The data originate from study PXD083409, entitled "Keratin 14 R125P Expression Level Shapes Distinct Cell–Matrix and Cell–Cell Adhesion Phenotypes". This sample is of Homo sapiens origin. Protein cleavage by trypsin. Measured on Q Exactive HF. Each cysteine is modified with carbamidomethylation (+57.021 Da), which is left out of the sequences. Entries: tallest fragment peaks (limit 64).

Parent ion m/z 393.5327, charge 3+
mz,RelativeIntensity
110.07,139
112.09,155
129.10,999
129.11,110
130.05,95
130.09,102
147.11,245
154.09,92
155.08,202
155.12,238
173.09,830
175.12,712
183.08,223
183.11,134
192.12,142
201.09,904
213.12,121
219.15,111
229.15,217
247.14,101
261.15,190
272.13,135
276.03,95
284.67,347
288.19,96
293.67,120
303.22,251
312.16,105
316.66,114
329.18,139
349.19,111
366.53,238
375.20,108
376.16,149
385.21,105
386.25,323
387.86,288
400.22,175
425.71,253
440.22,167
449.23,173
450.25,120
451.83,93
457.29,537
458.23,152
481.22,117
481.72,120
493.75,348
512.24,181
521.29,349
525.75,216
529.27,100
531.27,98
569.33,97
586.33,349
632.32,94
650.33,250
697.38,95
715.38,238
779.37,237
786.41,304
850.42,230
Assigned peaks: 175.12 y(1) +R; 303.22 y(2) +K; 450.25 y(3) +M(+15.99); 521.29 y(4) +A; 261.15 y(4)++; 650.33 y(5) +E; 779.37 y(6) +E; 850.42 y(7) +A; 425.71 y(7)++; 525.75 y(9)++ +AE; 329.18 b(3) +KAE; 400.22 b(4) +A; 529.27 b(5) +E; 386.25 y(3)-CH4SO; 457.29 y(4)-CH4SO; 229.15 y(4)-CH4SO++; 586.33 y(5)-CH4SO; 632.32 y(5)-H2O; 316.66 y(5)-H2O++; 715.38 y(6)-CH4SO; 786.41 y(7)-CH4SO; 481.22 y(8)-H2O++; 481.72 y(8)-NH3++; 493.75 y(9)-CH4SO++; 183.11 b(2)-NH3; 312.16 b(3)-NH3; 512.24 b(5)-NH3; 387.86 p-NH3+++; 272.13 internal AEA; 112.09 immonium R-NH3; 129.11 immonium R
Candidates, best first:
* KAEAEEAM(+15.99)KR (0.99)
Error: +0.1 ppm | Matched intensity: 51% | Backbone bonds with an ion: 8 of 9